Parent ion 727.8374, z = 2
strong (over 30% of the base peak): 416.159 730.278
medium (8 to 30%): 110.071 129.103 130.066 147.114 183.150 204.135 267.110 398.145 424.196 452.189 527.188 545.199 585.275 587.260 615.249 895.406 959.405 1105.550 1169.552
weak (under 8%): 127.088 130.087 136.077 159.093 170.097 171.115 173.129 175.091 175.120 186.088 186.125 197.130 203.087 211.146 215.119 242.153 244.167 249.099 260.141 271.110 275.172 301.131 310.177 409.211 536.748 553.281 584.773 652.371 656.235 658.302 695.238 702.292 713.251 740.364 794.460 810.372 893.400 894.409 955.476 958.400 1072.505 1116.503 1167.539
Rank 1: WTPIM[+15.9949]ENYEAGK
Confidence: 90%
Lower-ranked matches: n/a
Theoretical neutral mass: 1453.6548 Da
Error: +3.8 ppm
Explained intensity: 14%
Bond coverage: 5 of 11
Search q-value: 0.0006
Protein: Alanine--glyoxylate aminotransferase 1 (AGX1, P43567)
Position in protein: 241-252
Precursor neutral mass: 1453.660 Da
Marked peaks: y1 147.114, y2 204.135, y3 275.172, y7 810.372, y10 1167.539, y1-H2O 129.103, y1-NH3 130.087, y2-H2O 186.125, y8-CH4SO 893.400, b9-CH4SO 1116.503, a2 260.141, Y immonium 136.077, W immonium 159.093

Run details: In terms of species, the sample is from Saccharomyces cerevisiae. Sample details: material: mitochondria; genotype: wild type; method: Orbitrap Exploris 480, DDA positive mode. Digestion: trypsin. Method used for fragmentation: HCD.